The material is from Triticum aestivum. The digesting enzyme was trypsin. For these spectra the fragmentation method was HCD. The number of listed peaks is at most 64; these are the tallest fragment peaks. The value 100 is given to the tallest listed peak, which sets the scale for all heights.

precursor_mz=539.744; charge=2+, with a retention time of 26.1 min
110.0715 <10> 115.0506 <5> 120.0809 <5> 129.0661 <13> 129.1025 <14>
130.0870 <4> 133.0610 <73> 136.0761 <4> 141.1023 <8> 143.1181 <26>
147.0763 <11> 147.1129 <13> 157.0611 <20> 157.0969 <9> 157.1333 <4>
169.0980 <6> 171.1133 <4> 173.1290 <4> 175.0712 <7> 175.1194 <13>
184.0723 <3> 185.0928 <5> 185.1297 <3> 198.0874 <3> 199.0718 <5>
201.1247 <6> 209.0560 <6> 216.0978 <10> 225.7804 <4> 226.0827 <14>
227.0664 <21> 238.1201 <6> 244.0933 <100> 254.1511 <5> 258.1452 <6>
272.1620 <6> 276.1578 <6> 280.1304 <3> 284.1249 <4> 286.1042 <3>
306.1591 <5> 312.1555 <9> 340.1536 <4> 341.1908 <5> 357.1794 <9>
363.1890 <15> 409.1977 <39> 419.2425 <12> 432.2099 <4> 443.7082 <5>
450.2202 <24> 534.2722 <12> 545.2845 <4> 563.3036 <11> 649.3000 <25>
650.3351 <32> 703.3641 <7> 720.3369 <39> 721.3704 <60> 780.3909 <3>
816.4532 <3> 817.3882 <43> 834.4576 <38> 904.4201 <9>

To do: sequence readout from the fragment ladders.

In neutral form, the 2+ precursor at m/z 539.744 has a mass of 1077.473 Da.

From a start of water plus a proton (19.018), the y ions read from the C-terminal end:
y1 175.1194: +156.1016 = R
y2 306.1591: +131.0397 = M
y3 419.2425: +113.0834 = L/I
y4 534.2722: +115.0297 = D
y5 649.3000: +115.0278 = D
y6 720.3369: +71.0369 = A
y7 817.3882: +97.0513 = P
y8 904.4201: +87.0319 = S
From the last y ion up to MH+: 174.06 = a gap (could be A + C, or S + S, in either order)

The steps fix <174.06>SPADDLMR, where a mass stands for residues that they leave open. I and L are not distinguished.

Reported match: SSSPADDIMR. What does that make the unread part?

174.06: SS, 174.064 by calculation
Total: 1077.476 Da calculated, 1077.473 Da from the precursor.

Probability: 0.99
Annotated peaks:
244.0933  b_3-H2O
817.3882  y_7
409.1977  y_7++
720.3369  y_6
649.3000  y_5
157.0611  b_2-H2O
175.1194  y_1
534.2722  y_4
419.2425  y_3
147.0763  a_2
904.4201  y_8
175.0712  b_2
443.7082  y_8-H2O++
306.1591  y_2
284.1249  internal PAD
Looks chimeric with: DQLASLSSEK [z=2] - y_1 147.1129, y_2 276.1578, b_3 357.1794, y_3 363.1890, y_4 450.2202, y_5 563.3036, y_6 650.3351, y_7 721.3704, y_8 834.4576